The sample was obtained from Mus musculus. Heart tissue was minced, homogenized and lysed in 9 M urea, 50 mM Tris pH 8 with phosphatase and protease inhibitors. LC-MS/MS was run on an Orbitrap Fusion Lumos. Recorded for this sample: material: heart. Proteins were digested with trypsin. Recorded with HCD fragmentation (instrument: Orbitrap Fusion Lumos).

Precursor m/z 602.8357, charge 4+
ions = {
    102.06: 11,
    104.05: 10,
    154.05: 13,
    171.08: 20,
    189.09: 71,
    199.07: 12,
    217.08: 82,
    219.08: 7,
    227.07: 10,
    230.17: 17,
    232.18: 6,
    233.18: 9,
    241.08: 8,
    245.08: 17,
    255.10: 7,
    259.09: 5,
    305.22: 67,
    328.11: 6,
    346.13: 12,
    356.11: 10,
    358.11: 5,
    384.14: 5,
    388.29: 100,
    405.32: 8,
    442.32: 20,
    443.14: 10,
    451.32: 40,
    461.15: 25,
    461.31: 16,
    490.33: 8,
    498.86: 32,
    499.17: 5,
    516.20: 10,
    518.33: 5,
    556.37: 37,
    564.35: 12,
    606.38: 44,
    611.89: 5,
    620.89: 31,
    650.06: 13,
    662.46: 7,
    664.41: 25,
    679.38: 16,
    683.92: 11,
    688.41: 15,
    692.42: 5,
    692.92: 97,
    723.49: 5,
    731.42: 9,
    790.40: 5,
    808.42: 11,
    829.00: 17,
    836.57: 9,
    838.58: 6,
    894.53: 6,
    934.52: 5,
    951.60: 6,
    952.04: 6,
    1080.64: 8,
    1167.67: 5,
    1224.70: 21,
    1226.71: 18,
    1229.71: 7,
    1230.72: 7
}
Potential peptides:
1. SEEDMK(+304.21)GSEDLK(+304.21)K(+304.21) [0.99]
Calculated mass: 2407.3086 Da | Error: +2.1 ppm | Explained intensity: 67% | Bonds covered: 11 of 12 | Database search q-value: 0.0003 | Source protein: Myoglobin (Mb, P04247)
Interpreted peaks:
| m/z | ion |
|---|---|
| 692.92 | y7++ |
| 217.08 | b2 |
| 189.09 | a2 |
| 305.22 | cleaved tag |
| 606.38 | y8+++ |
| 451.32 | y1 |
| 556.37 | y4++ |
| 498.86 | y3++ |
| 620.89 | y5++ |
| 461.15 | b4 |
| 664.41 | y6++ |
| 442.32 | y2++ |
| 245.08 | int ED |
| 679.38 | int DMK(+304.21) |
| 688.41 | y10+++ |
| 650.06 | y9+++ |
| 346.13 | b3 |
| 199.07 | b2-H2O |
| 564.35 | int MK(+304.21) |
| 808.42 | int EDMK(+304.21) |
| 683.92 | y7-H2O++ |
| 102.06 | imm. E |
| 227.07 | int ED-H2O |
| 443.14 | b4-H2O |
| 104.05 | imm. M |
| 731.42 | y11+++ |
| 241.08 | int EE-H2O |
| 490.33 | int K(+304.21)G |
| 328.11 | b3-H2O |
| 611.89 | y5-H2O++ |
| 259.09 | int EE |